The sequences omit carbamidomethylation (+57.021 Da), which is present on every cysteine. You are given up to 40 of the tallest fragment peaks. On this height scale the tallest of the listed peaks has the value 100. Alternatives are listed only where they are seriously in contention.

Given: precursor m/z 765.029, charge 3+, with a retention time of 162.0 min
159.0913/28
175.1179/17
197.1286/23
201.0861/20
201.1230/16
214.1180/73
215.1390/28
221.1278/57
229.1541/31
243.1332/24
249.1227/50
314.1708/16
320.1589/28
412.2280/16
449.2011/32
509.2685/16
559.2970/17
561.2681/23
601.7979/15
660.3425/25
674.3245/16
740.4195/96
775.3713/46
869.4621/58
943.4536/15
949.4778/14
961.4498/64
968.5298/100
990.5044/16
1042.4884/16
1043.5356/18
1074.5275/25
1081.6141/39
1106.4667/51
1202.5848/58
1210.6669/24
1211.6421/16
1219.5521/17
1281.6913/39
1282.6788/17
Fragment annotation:
ion	m/z
immonium W	159.09
y3	412.23
y4	559.30
b5	561.27
b6	660.34
y5	674.32
y6	775.37
y7	961.45
y8	1074.53
b10	1106.47
b11	1219.55
Possible sequences:
#1 KM(ox)DAVVEDSDLLWTDFHQK, confident
Molecular formula: C101H153N25O34S; Calculated mass: 2292.0732 Da; Cleavages seen: 9 of 18; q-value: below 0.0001; Protein match: Myc box-dependent-interacting protein 1 (bin1a, A0A8M3B2G2)
Likely interfering peptide: TFAEIVEPFHAIR, charge 2, m/z 765.41; its peaks: y1 175.12, b2 249.12, b3 320.16, b4 449.20, y6 740.42, y7 869.46, y8 968.53, y9 1081.61, y11 1281.69

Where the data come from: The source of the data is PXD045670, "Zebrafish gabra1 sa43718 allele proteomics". The sample comes from Danio rerio. The sample: material: whole brain homogenate. Proteolytic enzyme: trypsin. MS used: Q Exactive.